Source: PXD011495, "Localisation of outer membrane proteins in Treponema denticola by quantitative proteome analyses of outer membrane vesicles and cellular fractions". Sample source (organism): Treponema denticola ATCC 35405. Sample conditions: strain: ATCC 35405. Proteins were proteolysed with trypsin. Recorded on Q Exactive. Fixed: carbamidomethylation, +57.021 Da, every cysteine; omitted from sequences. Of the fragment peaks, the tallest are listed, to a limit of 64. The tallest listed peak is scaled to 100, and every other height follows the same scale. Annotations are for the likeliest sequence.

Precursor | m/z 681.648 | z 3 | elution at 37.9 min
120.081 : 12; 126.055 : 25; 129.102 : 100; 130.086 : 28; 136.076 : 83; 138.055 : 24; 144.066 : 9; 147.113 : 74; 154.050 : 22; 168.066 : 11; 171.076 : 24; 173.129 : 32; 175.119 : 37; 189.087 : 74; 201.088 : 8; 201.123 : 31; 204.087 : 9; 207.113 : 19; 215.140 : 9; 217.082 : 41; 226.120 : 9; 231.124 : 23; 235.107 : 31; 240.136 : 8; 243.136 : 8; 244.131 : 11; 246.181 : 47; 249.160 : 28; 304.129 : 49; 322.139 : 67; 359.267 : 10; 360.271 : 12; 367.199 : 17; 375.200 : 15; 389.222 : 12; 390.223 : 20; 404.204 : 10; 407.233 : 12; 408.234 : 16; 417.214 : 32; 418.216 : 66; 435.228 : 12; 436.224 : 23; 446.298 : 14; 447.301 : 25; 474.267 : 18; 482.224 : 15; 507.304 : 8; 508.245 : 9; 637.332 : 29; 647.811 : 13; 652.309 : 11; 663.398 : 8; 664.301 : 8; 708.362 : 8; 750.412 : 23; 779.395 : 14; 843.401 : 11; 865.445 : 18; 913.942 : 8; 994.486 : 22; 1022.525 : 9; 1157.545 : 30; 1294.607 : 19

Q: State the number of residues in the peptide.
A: Residue count: 17.

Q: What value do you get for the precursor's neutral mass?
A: 2041.922 Da, obtained as 3 × (m/z − 1.00728).

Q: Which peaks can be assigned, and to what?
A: imm. Y = 136.076 | y1 = 175.119 | a2 = 189.087 | b2 = 217.082 | y6-NH3²⁺ = 367.199 | y3 = 375.200 | y4 = 474.267 | y5 = 637.332 | y10²⁺ = 647.811 | y6 = 750.412 | y7 = 865.445 | y15²⁺ = 913.942 | y8 = 994.486 | y9 = 1157.545 | y10 = 1294.607

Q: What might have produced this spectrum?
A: {"SETSSEKHYEDIYVAER": 0.99}

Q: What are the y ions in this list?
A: y1, y3, y4, y5, y6, y7, y8, y9, y10 and y15.

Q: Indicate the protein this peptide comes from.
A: Cell division protein FtsZ (ftsZ, Q73NE9), residues 383 to 399.

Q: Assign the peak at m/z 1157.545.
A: m/z 1157.545 is y9: the last 9 residues (YEDIYVAER), charge 1+.